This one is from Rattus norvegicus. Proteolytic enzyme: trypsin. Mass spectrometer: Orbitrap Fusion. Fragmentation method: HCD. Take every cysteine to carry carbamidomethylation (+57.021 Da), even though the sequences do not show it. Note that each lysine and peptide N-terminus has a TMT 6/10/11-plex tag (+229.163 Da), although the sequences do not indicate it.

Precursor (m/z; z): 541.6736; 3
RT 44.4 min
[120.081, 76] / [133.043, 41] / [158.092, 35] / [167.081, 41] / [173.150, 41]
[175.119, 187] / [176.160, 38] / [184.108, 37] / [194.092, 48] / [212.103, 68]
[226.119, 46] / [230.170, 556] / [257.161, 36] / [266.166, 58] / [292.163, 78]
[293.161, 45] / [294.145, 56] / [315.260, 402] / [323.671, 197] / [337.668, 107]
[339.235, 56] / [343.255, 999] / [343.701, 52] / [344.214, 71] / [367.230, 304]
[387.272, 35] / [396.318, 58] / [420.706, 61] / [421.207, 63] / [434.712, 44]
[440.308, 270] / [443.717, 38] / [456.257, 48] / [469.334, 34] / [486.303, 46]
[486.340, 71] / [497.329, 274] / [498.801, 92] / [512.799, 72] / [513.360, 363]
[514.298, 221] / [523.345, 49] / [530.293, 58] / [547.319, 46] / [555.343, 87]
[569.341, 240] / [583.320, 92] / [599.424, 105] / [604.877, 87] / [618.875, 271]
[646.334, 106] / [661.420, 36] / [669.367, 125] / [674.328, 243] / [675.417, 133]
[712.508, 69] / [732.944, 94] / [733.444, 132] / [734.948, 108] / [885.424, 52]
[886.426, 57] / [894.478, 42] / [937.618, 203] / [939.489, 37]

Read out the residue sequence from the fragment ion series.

The precursor at m/z 541.6736, charge 3+, has a neutral mass of 1621.999 Da.

y series, C-terminal residue first, counted from water plus a proton (19.018):
y1 175.119: +156.101 = R
y3 387.272: +212.153 = maybe L/I + V; order not shown
y4 486.340: +99.068 = V
y5 599.424: +113.084 = L/I
y6 712.508: +113.084 = L/I
y8 937.618: +225.110 = maybe P + Q; order not shown
What remains between the final y ion and the whole peptide (MH+)? 685.39 = an unread stretch

b ladder from the N-terminus, baseline proton = 1.007:
b1 344.214: +343.207 = N with the terminal +229.16
b2 530.293: +186.079 = W

From b 530.293, y 937.618 and the neutral mass: 156.10 = R

Putting the steps together: NWR{225.110}LLV{212.153}R. This is not a full sequence. Any L could be I.

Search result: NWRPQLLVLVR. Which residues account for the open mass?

225.110 Da is PQ, whose residues add up to 225.111.
212.153 Da is LV, whose residues add up to 212.152.
The whole peptide comes to 1621.998 Da, against 1621.999 measured.

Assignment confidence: almost certain
Labelled peaks: 230.170 -> whole tag, 618.875 -> b8++, 569.341 -> b7++, 937.618 -> y8, 175.119 -> y1, 675.417 -> b9++, 669.367 -> b3-NH3, 599.424 -> y5, 512.799 -> b6++, 344.214 -> b1, 486.340 -> y4, 712.508 -> y6, 530.293 -> b2, 343.701 -> b3++, 456.257 -> b5++, 894.478 -> b5-NH3, 257.161 -> y2-NH3, 387.272 -> y3, 158.092 -> y1-NH3